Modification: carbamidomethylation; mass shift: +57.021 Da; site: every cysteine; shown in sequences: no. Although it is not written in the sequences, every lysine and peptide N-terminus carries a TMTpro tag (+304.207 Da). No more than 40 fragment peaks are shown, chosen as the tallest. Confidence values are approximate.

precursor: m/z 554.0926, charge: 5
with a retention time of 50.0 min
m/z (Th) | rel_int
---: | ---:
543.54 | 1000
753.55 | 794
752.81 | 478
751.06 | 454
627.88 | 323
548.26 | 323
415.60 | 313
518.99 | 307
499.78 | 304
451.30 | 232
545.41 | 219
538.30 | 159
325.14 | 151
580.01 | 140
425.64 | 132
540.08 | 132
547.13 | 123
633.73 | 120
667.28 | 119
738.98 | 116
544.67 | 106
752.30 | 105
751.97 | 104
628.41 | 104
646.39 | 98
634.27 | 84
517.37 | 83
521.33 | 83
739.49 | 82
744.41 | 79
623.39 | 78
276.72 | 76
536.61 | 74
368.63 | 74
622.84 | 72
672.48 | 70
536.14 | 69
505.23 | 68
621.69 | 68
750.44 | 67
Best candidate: CTTSNPGRPAGTPALDDQATK
Estimated confidence: 0.90
PTMs: only the fixed ones
Elemental formula: C103[13C]14H194N30[15N]4O40S
Intensity explained: 19%
Bond coverage: 5 of 20
From protein: Alkaline phosphatase (KY5_4199c, A0A291QCJ4)
Position in protein: 290-310
Organism: Streptomyces formicae
Neutral mass: 2765.427 Da
Peak labels: 451.30 is y1; 276.72 is y2++; 623.39 is y3; 667.28 is b3; 752.81 is b12++; 538.30 is a2; 548.26 is b2-H2O or y7++

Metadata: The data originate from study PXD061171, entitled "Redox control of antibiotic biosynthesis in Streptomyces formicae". Sample from Streptomyces formicae. Conditions of this sample: material: whole-cell biomass; medium: SFM agar; time: 5 days growth. Digested with trypsin. MS2 spectra: CID, acquired on Orbitrap Eclipse. Fragments were measured at unit resolution, so match them within 0.5 m/z.